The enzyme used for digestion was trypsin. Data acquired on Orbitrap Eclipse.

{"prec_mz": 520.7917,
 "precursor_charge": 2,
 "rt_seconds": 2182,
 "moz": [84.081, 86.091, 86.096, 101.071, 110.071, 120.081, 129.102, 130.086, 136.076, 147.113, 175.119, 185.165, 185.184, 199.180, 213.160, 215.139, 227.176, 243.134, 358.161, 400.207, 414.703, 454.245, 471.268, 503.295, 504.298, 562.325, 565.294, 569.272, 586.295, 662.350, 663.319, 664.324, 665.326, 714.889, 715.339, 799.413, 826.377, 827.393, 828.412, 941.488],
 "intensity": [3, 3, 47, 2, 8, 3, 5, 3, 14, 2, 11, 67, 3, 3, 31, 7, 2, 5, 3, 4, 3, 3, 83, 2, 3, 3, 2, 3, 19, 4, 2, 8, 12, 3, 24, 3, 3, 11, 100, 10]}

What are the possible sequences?
VILEDPAQR (prob. 99%)

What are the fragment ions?
86.096 [L/I immonium]; 101.071 [Q immonium]; 175.119 [y1]; 185.165 [a2]; 199.180 [internal IL-CO]; 213.160 [b2]; 215.139 [internal LE-CO]; 227.176 [internal IL]; 243.134 [internal LE]; 358.161 [internal LED]; 454.245 [y4-NH3]; 471.268 [y4]; 569.272 [y5-NH3]; 586.295 [y5]; 715.339 [y6]

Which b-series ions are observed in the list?
b2.

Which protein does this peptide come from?
Leucine rich repeat-containing protein (TGME49_222660, S8GJQ0), residues 524 to 532.

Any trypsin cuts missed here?
None present.

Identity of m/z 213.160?
The identity of the m/z 213.160 peak is b2: the first 2 residues (VI), charge 1+.